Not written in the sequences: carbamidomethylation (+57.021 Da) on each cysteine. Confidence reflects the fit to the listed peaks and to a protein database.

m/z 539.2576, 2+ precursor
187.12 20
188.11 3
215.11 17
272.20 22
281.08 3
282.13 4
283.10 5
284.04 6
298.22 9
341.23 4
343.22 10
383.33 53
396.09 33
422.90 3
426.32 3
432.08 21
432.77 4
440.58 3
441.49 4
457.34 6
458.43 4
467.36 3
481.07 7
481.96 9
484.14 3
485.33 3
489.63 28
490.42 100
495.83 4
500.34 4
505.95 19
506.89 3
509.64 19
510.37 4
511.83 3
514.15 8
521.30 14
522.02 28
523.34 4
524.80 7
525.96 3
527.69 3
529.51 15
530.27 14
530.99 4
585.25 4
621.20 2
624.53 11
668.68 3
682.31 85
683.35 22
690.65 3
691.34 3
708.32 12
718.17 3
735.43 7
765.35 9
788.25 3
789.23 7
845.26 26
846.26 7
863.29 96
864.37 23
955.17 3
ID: TIT[Phospho]PQNAPR
Confidence in the match: firm, 99%
Other candidates: n/a
Calculated mass: 1076.5016 Da
Intensity explained: 67%
From protein: Bcl-2-associated transcription factor 1 (Bclaf1, Q8K019)
Residues: 303-311
Order not shown by the fragments: T1-I2, P8-R9
Peak assignments:
187.12 20 a2
188.11 3 unassigned
215.11 17 b2
272.20 22 y2
281.08 3 unassigned
282.13 4 unassigned
283.10 5 unassigned
284.04 6 unassigned
298.22 9 b3-H3PO4
341.23 4 unassigned
343.22 10 y3
383.33 53 y7-H3PO4 2+
396.09 33 b3
422.90 3 unassigned
426.32 3 unassigned
432.08 21 y7 2+
432.77 4 unassigned
440.58 3 unassigned
441.49 4 unassigned
457.34 6 y4
458.43 4 unassigned
467.36 3 unassigned
481.07 7 unassigned
481.96 9 unassigned
484.14 3 unassigned
485.33 3 unassigned
489.63 28 unassigned
490.42 100 prec-H3PO4 2+
495.83 4 unassigned
500.34 4 unassigned
505.95 19 unassigned
506.89 3 unassigned
509.64 19 unassigned
510.37 4 unassigned
511.83 3 unassigned
514.15 8 unassigned
521.30 14 unassigned
522.02 28 unassigned
523.34 4 b5-H3PO4
524.80 7 unassigned
525.96 3 unassigned
527.69 3 unassigned
529.51 15 unassigned
530.27 14 unassigned
530.99 4 unassigned
585.25 4 y5
621.20 2 b5
624.53 11 unassigned
668.68 3 unassigned
682.31 85 y6
683.35 22 y6 iso1
690.65 3 unassigned
691.34 3 unassigned
708.32 12 b7-H3PO4
718.17 3 b6-NH3
735.43 7 unassigned
765.35 9 y7-H3PO4
788.25 3 b7-H2O
789.23 7 b7-NH3
845.26 26 y7-H2O
846.26 7 unassigned
863.29 96 y7
864.37 23 y7 iso1
955.17 3 unassigned

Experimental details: The sample was taken from Mus musculus. Conditions of this sample: run type: fraction series; material: testis; extract: phosphopeptides, SCX-IMAC enrichment; fraction: 5. Digestion was done with trypsin. Instrument: LTQ Orbitrap (fragmentation by CID). Fragment m/z values are accurate only to about 0.5.